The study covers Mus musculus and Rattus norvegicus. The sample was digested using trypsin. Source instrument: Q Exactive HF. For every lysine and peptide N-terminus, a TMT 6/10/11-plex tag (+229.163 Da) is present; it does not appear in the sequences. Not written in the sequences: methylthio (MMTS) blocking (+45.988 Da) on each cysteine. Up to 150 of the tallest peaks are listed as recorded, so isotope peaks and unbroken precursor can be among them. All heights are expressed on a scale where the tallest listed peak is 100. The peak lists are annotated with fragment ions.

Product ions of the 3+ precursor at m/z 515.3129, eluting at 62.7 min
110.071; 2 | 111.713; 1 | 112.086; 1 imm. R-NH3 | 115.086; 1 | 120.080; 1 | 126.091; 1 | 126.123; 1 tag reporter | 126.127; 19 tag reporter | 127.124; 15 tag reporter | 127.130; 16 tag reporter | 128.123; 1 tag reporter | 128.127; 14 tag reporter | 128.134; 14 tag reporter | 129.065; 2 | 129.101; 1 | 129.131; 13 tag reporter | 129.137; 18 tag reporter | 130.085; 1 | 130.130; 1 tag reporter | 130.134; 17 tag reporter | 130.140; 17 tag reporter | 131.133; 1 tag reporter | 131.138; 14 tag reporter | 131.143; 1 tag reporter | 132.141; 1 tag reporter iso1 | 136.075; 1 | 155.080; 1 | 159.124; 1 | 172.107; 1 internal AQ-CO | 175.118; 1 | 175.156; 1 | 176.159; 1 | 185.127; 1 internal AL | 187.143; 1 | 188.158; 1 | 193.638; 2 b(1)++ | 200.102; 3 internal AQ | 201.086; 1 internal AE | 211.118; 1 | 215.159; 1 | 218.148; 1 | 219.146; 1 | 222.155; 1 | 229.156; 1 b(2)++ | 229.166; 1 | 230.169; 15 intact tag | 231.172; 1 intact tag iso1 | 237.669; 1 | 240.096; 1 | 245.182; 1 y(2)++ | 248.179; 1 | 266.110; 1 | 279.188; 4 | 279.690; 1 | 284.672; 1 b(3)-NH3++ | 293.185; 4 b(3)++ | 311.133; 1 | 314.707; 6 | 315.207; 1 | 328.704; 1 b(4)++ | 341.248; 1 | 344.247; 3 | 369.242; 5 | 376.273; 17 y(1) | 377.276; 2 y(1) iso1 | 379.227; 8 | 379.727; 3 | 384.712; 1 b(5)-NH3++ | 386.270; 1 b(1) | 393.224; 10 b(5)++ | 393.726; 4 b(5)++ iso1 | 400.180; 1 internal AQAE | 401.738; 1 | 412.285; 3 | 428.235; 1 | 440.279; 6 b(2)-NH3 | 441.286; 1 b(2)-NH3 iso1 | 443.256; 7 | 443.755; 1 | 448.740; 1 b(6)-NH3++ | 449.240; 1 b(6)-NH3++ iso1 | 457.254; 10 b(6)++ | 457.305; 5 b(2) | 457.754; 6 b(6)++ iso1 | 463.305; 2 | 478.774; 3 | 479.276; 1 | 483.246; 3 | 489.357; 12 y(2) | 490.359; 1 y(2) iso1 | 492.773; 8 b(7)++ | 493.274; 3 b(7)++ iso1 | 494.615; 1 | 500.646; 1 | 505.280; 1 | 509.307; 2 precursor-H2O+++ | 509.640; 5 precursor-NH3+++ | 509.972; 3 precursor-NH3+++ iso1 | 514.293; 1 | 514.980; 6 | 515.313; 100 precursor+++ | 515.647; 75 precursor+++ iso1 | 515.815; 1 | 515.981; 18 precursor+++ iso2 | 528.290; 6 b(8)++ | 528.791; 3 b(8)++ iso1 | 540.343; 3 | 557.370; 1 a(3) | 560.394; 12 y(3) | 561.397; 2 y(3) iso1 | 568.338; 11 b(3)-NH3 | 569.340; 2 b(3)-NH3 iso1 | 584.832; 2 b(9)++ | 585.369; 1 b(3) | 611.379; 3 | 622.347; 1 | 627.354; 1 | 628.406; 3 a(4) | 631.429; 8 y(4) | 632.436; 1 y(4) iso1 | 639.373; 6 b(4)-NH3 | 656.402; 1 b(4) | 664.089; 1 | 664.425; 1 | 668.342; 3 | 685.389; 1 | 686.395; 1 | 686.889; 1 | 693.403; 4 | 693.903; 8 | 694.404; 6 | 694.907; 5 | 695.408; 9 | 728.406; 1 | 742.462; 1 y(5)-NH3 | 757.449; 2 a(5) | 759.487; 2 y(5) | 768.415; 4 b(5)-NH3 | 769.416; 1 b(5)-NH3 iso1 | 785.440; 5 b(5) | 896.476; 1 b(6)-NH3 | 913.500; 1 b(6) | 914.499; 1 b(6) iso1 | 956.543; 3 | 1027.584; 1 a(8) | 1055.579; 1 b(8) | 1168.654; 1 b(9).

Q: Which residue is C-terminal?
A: Lysine, symbol K.

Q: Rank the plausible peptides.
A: {"RAQAEQAALK": "99%"}

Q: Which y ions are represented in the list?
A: y1, y2, y3, y4 and y5.

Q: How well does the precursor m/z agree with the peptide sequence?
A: A theoretical m/z of 515.3155 puts the error at -5.1 ppm.

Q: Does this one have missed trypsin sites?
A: Cleavage was missed after R1, for a total of 1.